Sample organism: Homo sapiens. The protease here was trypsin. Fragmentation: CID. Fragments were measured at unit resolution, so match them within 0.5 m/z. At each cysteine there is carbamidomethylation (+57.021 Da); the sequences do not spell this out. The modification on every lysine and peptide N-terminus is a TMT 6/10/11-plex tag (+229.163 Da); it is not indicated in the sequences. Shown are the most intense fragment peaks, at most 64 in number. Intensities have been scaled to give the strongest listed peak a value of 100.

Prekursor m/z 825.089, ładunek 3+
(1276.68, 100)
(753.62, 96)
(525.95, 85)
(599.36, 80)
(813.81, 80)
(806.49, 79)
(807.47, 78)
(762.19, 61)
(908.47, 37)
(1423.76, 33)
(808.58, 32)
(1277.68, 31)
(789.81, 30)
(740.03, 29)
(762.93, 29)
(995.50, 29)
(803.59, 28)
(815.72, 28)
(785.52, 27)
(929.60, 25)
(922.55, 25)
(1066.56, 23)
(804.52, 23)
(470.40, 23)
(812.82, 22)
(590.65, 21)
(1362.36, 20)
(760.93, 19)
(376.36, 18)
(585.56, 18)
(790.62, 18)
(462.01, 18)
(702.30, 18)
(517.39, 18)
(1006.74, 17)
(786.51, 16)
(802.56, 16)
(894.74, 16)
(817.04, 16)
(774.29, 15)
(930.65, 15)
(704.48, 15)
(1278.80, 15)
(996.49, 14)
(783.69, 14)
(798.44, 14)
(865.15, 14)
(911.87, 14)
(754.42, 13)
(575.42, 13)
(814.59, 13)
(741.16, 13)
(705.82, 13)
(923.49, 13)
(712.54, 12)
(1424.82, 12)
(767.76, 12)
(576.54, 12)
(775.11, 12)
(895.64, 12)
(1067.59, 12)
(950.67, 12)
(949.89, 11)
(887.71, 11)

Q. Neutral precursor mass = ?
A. From (m/z − 1.00728) × 3 we get 2472.245 Da.

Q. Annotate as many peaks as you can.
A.
ion	m/z
y_5	575.42
y_8	908.47
y_9	995.50
y_10	1066.56
y_12	1276.68
y_13	1423.76
y_13++	712.54
b_5	785.52
b_6	922.55
b_6++	462.01
b_7++	525.95
b_8++	599.36
b_10++	704.48
b_11++	740.03
b_12++	783.69
b_15++	949.89
b_16++	1006.74
b_5 isotope	786.51
b_6 isotope	923.49
y_9 isotope	996.49
y_10 isotope	1067.59
y_12 isotope	1277.68
y_13 isotope	1424.82

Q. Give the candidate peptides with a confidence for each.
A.
1) NMPVNHQFPLASSMDLLSSR (confidence 0.99)

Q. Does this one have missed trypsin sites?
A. It has none.